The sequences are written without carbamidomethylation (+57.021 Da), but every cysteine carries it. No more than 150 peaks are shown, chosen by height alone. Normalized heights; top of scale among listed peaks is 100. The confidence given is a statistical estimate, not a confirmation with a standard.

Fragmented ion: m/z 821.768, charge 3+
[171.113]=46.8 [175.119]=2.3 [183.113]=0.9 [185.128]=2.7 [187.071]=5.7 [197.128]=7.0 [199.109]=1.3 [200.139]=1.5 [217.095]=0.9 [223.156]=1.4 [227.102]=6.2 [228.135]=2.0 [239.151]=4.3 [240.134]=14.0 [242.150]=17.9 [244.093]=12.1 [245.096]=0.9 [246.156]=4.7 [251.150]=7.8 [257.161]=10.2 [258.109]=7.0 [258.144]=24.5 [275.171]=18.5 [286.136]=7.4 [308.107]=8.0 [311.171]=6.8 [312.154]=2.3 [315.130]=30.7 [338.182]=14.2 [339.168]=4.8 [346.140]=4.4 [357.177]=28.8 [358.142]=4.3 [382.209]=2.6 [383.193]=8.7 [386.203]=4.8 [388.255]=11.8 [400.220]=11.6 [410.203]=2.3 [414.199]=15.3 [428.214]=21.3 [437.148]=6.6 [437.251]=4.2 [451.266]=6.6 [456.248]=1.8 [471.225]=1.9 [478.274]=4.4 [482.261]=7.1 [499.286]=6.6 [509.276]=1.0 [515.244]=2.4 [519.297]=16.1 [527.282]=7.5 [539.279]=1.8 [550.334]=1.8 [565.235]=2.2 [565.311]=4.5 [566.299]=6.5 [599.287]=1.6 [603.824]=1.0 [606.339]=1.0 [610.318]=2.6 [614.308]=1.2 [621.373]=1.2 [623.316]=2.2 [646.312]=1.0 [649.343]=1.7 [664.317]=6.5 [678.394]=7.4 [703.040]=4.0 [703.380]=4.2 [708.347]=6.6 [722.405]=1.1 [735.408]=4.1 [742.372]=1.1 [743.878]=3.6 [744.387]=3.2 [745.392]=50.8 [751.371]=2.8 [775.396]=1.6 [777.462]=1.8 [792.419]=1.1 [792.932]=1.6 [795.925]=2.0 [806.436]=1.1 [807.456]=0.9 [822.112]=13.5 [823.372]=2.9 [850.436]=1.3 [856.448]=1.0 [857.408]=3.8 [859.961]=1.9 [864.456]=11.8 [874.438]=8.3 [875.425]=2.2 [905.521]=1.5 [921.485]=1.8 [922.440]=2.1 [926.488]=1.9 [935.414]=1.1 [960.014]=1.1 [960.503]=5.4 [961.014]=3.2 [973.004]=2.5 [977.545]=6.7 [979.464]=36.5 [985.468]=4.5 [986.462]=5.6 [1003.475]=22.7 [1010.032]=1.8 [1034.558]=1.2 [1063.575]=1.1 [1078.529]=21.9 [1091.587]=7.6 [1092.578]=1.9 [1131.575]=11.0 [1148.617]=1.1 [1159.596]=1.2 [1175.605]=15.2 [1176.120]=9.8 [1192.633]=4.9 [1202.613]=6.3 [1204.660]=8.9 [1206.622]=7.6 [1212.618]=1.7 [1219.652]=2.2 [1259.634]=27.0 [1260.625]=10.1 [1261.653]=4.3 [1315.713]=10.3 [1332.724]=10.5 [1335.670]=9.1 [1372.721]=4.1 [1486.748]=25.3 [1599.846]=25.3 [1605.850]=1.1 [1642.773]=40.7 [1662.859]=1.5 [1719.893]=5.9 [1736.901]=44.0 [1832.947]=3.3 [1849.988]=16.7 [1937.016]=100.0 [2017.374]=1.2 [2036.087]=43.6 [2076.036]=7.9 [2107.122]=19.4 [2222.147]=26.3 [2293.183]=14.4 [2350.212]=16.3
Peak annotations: 275.171 y(2)+; 388.255 y(3)+; 519.297 y(4)+; 745.392 y(6)+; 874.438 y(7)+; 1003.475 y(8)+; 1131.575 y(9)+; 1202.613 y(10)+; 1259.634 y(11)+; 1372.721 y(12)+; 1486.748 y(13)+; 743.878 y(13)++; 1599.846 y(14)+; 1736.901 y(15)+; 1849.988 y(16)+; 1937.016 y(17)+; 2036.087 y(18)+; 2107.122 y(19)+; 2222.147 y(20)+; 2293.183 y(21)+; 2350.212 y(22)+; 1175.605 y(22)++; 171.113 b(2)+; 242.150 b(3)+; 357.177 b(4)+; 428.214 b(5)+; 527.282 b(6)+; 614.308 b(7)+; 864.456 b(9)+; 977.545 b(10)+; 1091.587 b(11)+; 1204.660 b(12)+; 1332.724 b(14)+; 859.961 b(17)++; 973.004 b(19)++; 2076.036 b(20)+; 257.161 y(2)-H2O+; 258.144 y(2)-NH3+; 857.408 y(7)-NH3+; 985.468 y(8)-H2O+; 986.462 y(8)-NH3+; 1719.893 y(15)-NH3+; 1832.947 y(16)-NH3+; 960.014 y(17)-H2O++; 960.503 y(17)-NH3++; 1010.032 y(18)-NH3++; 339.168 b(4)-H2O+; 410.203 b(5)-H2O+; 509.276 b(6)-H2O+; 1315.713 b(14)-NH3+; 722.405 b(15)-NH3++; 400.220 a(5)+; 499.286 a(6)+; 187.071 internal-AD; 199.109 internal-EP-CO; 200.139 internal-AK; 223.156 internal-LH-CO; 227.102 internal-EP; 228.135 internal-IN; 244.093 internal-GAD; 251.150 internal-LH; 258.109 internal-ADA; 315.130 internal-GADA; 338.182 internal-SLH; 358.142 internal-PEM; 386.203 internal-GAKE; 437.251 internal-VSLH; 451.266 internal-SLHI; 471.225 internal-PEML; 478.274 internal-LHIN; 599.287 internal-PEMLQ; 245.096 internal-GAD 13C; 961.014 y(17)-NH3++ 13C
Proposed sequence: LGADAVSLHINIGAKEEPEMLQK
Certainty: 99%
Chemical formula: C107H179N29O35S
Cleavages seen: 20 of 22
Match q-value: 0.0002
Protein match: 2-amino-3,7-dideoxy-D-threo-hept-6-ulosonate synthase (aroGFH, A0A060HNK9)
Organism: Nitrososphaera viennensis
Residues the ladder does not order: P18-E19, Q22-K23

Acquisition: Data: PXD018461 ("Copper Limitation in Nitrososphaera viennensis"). This sample is of Nitrososphaera viennensis EN76 origin. Recorded for this sample: strain: EN76; material: cells; treatment: copper limitation (TETA chelator); time: 13 days; extract: TRIzol protein extract. The peptides come from proteins digested with trypsin. The mass spectrometer was Q Exactive Plus. Fragment m/z values are singly charged equivalents where a charge could be assigned, and as recorded otherwise.